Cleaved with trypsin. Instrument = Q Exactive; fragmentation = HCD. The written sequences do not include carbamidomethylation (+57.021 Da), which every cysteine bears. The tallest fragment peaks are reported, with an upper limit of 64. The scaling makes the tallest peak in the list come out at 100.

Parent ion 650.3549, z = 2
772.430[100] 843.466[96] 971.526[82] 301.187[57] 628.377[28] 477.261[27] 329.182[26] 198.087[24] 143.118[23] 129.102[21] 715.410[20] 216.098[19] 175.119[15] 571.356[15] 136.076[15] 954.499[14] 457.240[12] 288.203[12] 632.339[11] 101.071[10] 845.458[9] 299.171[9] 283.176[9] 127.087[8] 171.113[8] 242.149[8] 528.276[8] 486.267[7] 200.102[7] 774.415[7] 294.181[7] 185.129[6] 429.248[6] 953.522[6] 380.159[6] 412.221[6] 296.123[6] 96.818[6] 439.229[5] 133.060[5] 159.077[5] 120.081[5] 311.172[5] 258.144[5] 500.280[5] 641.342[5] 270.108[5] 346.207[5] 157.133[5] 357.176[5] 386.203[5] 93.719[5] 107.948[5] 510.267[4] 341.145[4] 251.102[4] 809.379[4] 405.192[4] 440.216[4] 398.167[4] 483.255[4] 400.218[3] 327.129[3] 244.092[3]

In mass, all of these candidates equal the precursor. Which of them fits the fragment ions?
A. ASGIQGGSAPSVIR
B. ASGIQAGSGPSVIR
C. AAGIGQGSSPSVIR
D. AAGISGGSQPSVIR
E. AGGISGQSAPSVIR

B fits best. Number of matched b and y ions: 10 for A, 14 for B, 4 for C, 7 for D and 6 for E.

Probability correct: 99%
Fragment matches:
ion	m/z
imm. Q	101.071
int. GI-CO	143.118
b2	159.077
int. GI	171.113
y1	175.119
b3-H2O	198.087
int. QA	200.102
b3	216.098
int. IQ	242.149
int. SGI	258.144
y2	288.203
int. GIQ	299.171
a4	301.187
b4-H2O	311.172
b4	329.182
int. SGIQ	386.203
a5	429.248
b5-H2O	439.229
b5-NH3	440.216
b5	457.240
y10-H2O^2	477.261
y10^2	486.267
a6	500.280
b6-H2O	510.267
b6	528.276
y5	571.356
y6	628.377
y7	715.410
y8	772.430
b10-NH3	809.379
y9	843.466
y10-H2O	953.522
y10-NH3	954.499
y10	971.526